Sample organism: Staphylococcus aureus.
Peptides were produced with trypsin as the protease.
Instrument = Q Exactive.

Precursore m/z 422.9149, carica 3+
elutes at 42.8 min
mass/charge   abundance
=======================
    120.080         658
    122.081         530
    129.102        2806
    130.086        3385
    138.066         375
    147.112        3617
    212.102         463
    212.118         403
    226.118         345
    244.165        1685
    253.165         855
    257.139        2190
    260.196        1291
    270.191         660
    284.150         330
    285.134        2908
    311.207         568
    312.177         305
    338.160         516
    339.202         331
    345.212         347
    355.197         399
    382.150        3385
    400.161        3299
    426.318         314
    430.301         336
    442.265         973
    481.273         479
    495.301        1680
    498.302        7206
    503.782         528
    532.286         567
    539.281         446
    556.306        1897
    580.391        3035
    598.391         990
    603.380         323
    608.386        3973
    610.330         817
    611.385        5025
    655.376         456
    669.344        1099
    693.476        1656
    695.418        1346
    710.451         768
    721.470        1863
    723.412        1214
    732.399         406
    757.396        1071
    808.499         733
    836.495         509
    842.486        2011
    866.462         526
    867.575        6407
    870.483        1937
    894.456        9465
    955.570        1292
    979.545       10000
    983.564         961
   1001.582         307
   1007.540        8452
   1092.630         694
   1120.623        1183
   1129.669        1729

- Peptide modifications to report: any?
  Negative.

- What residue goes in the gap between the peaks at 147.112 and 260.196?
  It works out to 113.084, which fits leucine or isoleucine (L/I) (residue mass 113.084).

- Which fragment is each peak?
  147.112 (y1), 260.196 (y2), 430.301 (y4), 598.391 (y6), 867.575 (y8), 1129.669 (y10), 285.134 (b2), 400.161 (b3), 669.344 (b5), 894.456 (b8), 1007.540 (b9), 1120.623 (b10), 129.102 (y1-H2O), 130.086 (y1-NH3), 382.150 (b3-H2O), 257.139 (a2), 866.462 (a8), 979.545 (a9), 1092.630 (a10), 226.118 (int. PAG), 270.191 (int. LR), 339.202 (int. PAGI), 532.286 (int. FDLR), 120.080 (immonium F)

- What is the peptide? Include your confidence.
  HFDLRPAGIIK, 99%

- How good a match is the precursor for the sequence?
  The theoretical m/z is 422.9154, which gives an error of -1.2 ppm.